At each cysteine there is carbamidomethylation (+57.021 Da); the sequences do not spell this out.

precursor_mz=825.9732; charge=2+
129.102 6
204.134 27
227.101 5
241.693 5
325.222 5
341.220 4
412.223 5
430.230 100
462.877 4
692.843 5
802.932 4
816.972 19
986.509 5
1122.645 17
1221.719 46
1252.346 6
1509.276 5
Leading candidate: KPVLQDISLQVPEGK
Estimated confidence: 90%
Modifications: none; Molecular formula: C74H127N19O23; Monoisotopic mass: 1649.9352 Da; Error: -2.0 ppm; Matched intensity: 88%; Protein match: Manganese transport system ATP-binding protein MntB (mntB, O34338); Residues: 16-30; Species: Bacillus subtilis; Precursor neutral mass: 1649.932 Da; Stretches of unproven order: K1-V3, L4-Q10, P12-E13, G14-K15
Marked peaks: y4 430.230, b11 1221.719, y2 204.134, precursor-H2O++ 816.972, b10 1122.645, y1-H2O 129.102, b3 325.222, int(PE) 227.101, y4-H2O 412.223, int(VLQ) 341.220

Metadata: The study's record names Escherichia coli and Bacillus subtilis subsp. subtilis 6051-HGW. Conditions of this sample: strain: ATCC 6051; material: cells; medium: Bacillus minimal medium with glucose; treatment: glucose-2-13C labeling; dose: 0% 13C2 glucose (natural abundance). Protease: trypsin. MS/MS on Q Exactive Plus, fragmentation by HCD.